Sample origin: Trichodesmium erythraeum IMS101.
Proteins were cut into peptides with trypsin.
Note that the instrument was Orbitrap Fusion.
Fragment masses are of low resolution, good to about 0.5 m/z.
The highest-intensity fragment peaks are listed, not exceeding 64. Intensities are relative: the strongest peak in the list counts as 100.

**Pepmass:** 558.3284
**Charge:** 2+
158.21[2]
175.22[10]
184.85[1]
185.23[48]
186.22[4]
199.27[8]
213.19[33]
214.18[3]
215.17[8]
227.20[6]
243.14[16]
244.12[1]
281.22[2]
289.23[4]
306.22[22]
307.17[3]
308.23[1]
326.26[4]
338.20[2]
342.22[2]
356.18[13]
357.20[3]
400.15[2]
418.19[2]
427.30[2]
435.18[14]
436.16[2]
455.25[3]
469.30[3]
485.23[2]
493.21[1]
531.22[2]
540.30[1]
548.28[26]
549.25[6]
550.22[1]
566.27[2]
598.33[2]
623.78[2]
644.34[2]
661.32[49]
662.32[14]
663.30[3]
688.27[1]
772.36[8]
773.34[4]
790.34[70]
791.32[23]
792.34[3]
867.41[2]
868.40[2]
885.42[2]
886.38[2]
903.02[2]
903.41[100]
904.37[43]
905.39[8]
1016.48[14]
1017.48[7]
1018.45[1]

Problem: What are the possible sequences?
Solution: VLLELLEMR
Confidence in the match: near certain
Alternative assignments: none found

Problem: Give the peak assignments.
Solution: 158.21 (y1-NH3) | 175.22 (y1) | 185.23 (a2) | 213.19 (b2) | 289.23 (y2-NH3) | 306.22 (y2) | 326.26 (b3) | 418.19 (y3-NH3) | 435.18 (y3) | 436.16 (y3+i) | 455.25 (b4) | 531.22 (y4-NH3) | 548.28 (y4) | 549.25 (y4+i) | 661.32 (y5) | 662.32 (y5+i) | 772.36 (y6-H2O) | 790.34 (y6) | 791.32 (y6+i) | 903.41 (y7) | 904.37 (y7+i) | 1016.48 (y8) | 1017.48 (y8+i)

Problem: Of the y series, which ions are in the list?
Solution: y1, y2, y3, y4, y5, y6, y7 and y8.